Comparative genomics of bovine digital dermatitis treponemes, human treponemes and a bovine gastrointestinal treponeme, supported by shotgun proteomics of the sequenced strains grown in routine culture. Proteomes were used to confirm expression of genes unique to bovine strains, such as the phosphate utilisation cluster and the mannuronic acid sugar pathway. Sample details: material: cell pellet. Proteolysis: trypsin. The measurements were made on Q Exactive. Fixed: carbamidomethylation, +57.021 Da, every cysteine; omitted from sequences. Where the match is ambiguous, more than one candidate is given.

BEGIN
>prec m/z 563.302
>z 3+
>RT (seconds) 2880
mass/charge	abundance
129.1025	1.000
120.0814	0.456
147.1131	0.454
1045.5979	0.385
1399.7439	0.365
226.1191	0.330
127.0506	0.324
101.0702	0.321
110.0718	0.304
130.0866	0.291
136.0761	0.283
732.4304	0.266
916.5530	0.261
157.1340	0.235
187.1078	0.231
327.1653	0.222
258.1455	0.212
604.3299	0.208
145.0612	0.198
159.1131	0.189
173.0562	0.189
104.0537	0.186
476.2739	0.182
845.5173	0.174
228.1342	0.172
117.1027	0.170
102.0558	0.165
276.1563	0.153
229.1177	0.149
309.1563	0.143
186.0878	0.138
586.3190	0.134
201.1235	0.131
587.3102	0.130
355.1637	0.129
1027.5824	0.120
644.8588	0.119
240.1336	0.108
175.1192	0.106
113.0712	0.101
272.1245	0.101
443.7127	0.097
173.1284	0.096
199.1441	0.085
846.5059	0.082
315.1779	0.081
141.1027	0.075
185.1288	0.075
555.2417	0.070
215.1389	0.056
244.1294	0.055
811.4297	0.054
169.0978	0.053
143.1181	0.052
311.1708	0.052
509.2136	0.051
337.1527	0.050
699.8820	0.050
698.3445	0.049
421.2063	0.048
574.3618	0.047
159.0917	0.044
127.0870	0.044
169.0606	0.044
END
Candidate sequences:
1) GDVQGSVEALKQSLEK (0.99)
Molecular formula: C71H122N20O27; Calculated mass: 1686.8788 Da; Observed mass: 1686.884 Da
Fragment matches: 147.1131 (y1); 276.1563 (y2); 476.2739 (y4); 604.3299 (y5); 732.4304 (y6); 845.5173 (y7); 916.5530 (y8); 1045.5979 (y9); 644.8588 (y12++); 173.0562 (b2); 272.1245 (b3); 129.1025 (y1-H2O); 130.0866 (y1-NH3); 258.1455 (y2-H2O); 586.3190 (y5-H2O); 587.3102 (y5-NH3); 1027.5824 (y9-H2O); 1399.7439 (y13-NH3); 699.8820 (y13-H2O++); 145.0612 (a2); 244.1294 (a3); 101.0702 (imm(Q)); 102.0558 (imm(E))